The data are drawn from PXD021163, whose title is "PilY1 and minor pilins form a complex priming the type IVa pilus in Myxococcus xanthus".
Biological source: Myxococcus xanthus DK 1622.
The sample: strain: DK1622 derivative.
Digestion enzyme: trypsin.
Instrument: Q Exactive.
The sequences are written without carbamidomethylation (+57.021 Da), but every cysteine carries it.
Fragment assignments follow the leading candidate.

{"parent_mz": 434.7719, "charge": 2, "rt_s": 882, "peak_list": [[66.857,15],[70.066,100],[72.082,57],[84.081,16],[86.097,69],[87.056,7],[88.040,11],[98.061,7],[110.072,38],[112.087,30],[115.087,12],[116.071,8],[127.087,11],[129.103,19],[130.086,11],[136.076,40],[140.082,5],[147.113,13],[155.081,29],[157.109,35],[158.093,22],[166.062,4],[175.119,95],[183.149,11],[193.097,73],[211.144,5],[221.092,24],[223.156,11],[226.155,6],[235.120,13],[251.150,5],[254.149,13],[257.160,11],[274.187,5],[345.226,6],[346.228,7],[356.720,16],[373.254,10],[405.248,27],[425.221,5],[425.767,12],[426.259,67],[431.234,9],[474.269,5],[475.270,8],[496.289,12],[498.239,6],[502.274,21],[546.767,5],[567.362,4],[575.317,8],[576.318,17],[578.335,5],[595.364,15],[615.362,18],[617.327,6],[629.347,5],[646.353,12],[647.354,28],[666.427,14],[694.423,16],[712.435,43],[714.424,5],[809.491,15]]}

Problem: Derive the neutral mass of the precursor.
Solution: 867.529 Da, found by subtracting 1.00728 from the m/z and multiplying the difference by 2.

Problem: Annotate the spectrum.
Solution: 175.119 = y1 +R | 274.187 = y2 +V | 373.254 = y3 +V | 712.435 = y6 +PIE | 356.720 = y6(2+) | 496.289 = b4 | 595.364 = b5 +V | 694.423 = b6 +V | 157.109 = y1-18 | 158.093 = y1-17 | 257.160 = y2-17 | 578.335 = b5-17 | 567.362 = a5 | 666.427 = a6 | 425.767 = parent-18(2+) | 426.259 = parent-17(2+) | 183.149 = internal PI-28 | 211.144 = internal PI | 70.066 = immonium P | 72.082 = immonium V | 86.097 = immonium L/I | 112.087 = immonium R-17

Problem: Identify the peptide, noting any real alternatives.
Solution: RPIEVVR - probable, 95%
Probable second peptide in the scan: GYATEAVR (2+, m/z 433.72): 221.092 = b2 | 345.226 = y3 | 474.269 = y4 | 575.317 = y5 | 646.353 = y6